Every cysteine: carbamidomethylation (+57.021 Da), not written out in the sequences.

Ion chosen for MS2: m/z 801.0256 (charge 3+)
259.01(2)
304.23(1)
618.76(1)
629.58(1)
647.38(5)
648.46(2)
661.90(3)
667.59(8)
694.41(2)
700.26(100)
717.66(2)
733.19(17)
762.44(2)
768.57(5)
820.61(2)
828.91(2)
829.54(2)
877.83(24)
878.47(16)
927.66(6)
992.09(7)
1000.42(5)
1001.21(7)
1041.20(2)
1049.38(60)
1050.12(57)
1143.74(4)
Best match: GFVPFVPGS(ph)PTERSSHDLS(ph)KP (0.25); alternatively GFVPFVPGS(ph)PTERSS(ph)HDLSKP (0.20); alternatively GFVPFVPGS(ph)PTERS(ph)SHDLSKP (0.20); alternatively GFVPFVPGS(ph)PT(ph)ERSSHDLSKP (0.05)
The fragments leave the site open.
Precursor neutral mass: 2400.055 Da
Fragment matches (top candidate):
259.01(2) <?>
304.23(1) <b3>
618.76(1) <?>
629.58(1) <?>
647.38(5) <b6>
648.46(2) <b6 M+1>
661.90(3) <?>
667.59(8) <y18-H3PO4(3+) or y17(3+)>
694.41(2) <?>
700.26(100) <y18(3+)>
717.66(2) <?>
733.19(17) <y19(3+)>
762.44(2) <?>
768.57(5) <p-H3PO4(3+)>
820.61(2) <?>
828.91(2) <y15-H3PO4(2+)>
829.54(2) <?>
877.83(24) <y15(2+)>
878.47(16) <?>
927.66(6) <y16(2+)>
992.09(7) <y17-H2O(2+)>
1000.42(5) <y18-H3PO4(2+)>
1001.21(7) <y17(2+)>
1041.20(2) <?>
1049.38(60) <y18(2+)>
1050.12(57) <?>
1143.74(4) <b20(2+)>

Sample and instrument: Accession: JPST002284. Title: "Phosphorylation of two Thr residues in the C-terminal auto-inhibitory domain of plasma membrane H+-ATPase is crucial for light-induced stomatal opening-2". The material is from Arabidopsis thaliana. The sample: material: guard cell protoplasts; extract: phosphopeptide enrichment (HAMMOC titania). Cleavage enzyme: trypsin. Instrument | LTQ Orbitrap. Fragments were measured at unit resolution, so match them within 0.5 m/z.